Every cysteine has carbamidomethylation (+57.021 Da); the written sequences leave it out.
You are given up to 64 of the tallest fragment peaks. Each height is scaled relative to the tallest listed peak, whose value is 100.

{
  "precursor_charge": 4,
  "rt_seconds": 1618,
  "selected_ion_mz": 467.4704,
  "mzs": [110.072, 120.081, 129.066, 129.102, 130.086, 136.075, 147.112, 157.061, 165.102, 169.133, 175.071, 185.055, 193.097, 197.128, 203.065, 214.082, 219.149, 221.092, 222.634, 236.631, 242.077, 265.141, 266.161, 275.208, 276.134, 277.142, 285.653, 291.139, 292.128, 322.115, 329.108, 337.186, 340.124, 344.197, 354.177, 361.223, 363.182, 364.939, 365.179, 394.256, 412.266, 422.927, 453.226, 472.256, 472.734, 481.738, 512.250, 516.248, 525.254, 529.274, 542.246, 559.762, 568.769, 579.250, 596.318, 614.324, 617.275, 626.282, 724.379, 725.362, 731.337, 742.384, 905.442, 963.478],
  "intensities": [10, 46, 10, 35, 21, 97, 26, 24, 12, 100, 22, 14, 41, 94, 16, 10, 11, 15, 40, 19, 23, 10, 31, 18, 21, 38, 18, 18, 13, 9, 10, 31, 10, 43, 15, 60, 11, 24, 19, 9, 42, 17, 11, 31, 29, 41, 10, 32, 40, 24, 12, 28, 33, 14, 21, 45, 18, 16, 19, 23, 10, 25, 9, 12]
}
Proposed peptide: PVFQGSDSSGYQSDHKK, probability 0.99
Calculated mass: 1865.8544 Da
Order not fixed by the main ion series: P1-V2, S13-D14
Peak annotations:
  110.07 Imm-H
  120.08 Imm-F
  129.10 y1-H2O
  130.09 y1-NH3
  136.08 Imm-Y
  147.11 y1
  157.06 int(SS-H2O)
  169.13 a2
  175.07 int(SS)
  185.06 int(SD-H2O)
  193.10 int(GY-CO)
  197.13 b2
  203.07 int(SD)
  221.09 int(GY)
  266.16 int(HK)
  275.21 y2
  276.13 int(FQ)
  292.13 int(YQ)
  322.12 int(SDH-H2O)
  340.12 int(SDH)
  344.20 b3
  363.18 y6-NH3(2+)
  394.26 y3-H2O
  412.27 y3
  453.23 y7(2+)
  472.26 b4
  472.73 y8-H2O(2+)
  481.74 y8(2+)
  512.25 b5-NH3
  516.25 y9-H2O(2+)
  525.25 y9(2+)
  529.27 b5
  559.76 y10-H2O(2+)
  568.77 y10(2+)
  596.32 y5-H2O
  614.32 y5
  617.28 y11-H2O(2+)
  626.28 y11(2+)
  724.38 y6-H2O
  725.36 y6-NH3
  731.34 b7
  742.38 y6
  905.44 y7

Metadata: Material from Homo sapiens was analysed. The spectra were recorded with HCD fragmentation.